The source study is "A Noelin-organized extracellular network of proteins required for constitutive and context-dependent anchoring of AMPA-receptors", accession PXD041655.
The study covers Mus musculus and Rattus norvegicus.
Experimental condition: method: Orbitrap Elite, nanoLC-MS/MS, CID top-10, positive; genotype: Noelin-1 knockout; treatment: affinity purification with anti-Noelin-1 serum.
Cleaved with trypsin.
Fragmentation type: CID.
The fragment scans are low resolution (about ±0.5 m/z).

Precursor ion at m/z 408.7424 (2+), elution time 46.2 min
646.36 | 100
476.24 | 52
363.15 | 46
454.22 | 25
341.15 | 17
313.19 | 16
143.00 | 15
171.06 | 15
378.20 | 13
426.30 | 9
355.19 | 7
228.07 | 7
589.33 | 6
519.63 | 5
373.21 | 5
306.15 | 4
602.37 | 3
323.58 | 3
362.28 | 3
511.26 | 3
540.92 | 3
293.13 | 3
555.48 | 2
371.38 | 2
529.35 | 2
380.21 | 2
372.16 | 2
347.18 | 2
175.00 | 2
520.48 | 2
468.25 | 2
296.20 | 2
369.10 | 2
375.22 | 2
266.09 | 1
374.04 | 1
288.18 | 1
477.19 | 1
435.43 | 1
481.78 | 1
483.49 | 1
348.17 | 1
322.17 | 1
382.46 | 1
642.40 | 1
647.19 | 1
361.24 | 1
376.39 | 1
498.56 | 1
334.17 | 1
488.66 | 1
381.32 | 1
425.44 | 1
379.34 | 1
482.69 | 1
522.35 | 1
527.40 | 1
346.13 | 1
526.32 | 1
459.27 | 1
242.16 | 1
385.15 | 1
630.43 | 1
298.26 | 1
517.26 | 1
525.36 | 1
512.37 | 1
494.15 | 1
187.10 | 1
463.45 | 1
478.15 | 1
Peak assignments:
| m/z | ion |
|---|---|
| 143.00 | a2 |
| 171.06 | b2 |
| 228.07 | b3 |
| 306.15 | y2 |
| 313.19 | a4 |
| 323.58 | y6 2+ |
| 341.15 | b4 |
| 363.15 | y3 |
| 373.21 | y7 2+ |
| 426.30 | a5 |
| 454.22 | b5 |
| 476.24 | y4 |
| 477.19 | y4 isotope |
| 511.26 | b6 |
| 512.37 | b6 isotope |
| 589.33 | y5 |
| 646.36 | y6 |
| 647.19 | y6 isotope |
Matches:
* AVGLLGMR	near certain
Formula: C35H65N11O9S
Monoisotopic mass: 815.4687 Da
Bonds covered: 6 of 7
Observed mass: 815.470 Da